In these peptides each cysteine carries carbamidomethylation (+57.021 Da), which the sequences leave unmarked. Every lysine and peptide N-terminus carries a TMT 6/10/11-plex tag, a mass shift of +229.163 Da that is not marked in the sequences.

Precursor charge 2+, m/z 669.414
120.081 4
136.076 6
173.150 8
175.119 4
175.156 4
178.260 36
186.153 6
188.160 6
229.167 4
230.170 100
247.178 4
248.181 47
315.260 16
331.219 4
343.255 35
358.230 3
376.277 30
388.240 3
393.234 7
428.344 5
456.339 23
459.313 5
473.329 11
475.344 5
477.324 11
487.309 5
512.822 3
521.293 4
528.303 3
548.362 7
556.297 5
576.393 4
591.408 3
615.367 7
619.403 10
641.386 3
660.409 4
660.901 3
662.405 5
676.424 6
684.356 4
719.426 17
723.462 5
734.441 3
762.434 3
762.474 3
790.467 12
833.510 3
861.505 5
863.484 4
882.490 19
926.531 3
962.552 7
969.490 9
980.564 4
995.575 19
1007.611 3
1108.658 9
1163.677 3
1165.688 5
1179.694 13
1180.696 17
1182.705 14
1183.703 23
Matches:
- LLYGNATK: 99%
Calculated monoisotopic mass: 1336.8120 Da
Share of listed intensity explained: 54%
Bond coverage: 7 of 7
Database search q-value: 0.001
Neutral mass: 1336.813 Da
Matched peaks: 376.28 [y1 +K], 477.32 [y2 +T], 548.36 [y3 +A], 662.41 [y4 +N], 719.43 [y5 +G], 882.49 [y6 +Y], 995.58 [y7 +L], 343.26 [b1 +L], 456.34 [b2 +L], 619.40 [b3 +Y], 676.42 [b4 +G], 790.47 [b5 +N], 861.51 [b6 +A], 962.55 [b7 +T], 459.31 [y2-H2O], 315.26 [a1], 428.34 [a2], 591.41 [a3], 762.47 [a5], 833.51 [a6], 660.41 [precursor-H2O++], 660.90 [precursor-NH3++], 136.08 [Y immonium], 230.17 [whole tag]

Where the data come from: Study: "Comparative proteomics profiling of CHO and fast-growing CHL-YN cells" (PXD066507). The biological source of the sample is Cricetulus griseus. Sample conditions: tmt channels: CHO-K1-IgG cells, CHL-YN-IgG cells, lung tissue (triplicates); fraction: 24. The digesting enzyme was trypsin. Spectra were recorded on Orbitrap Fusion Lumos using HCD fragmentation.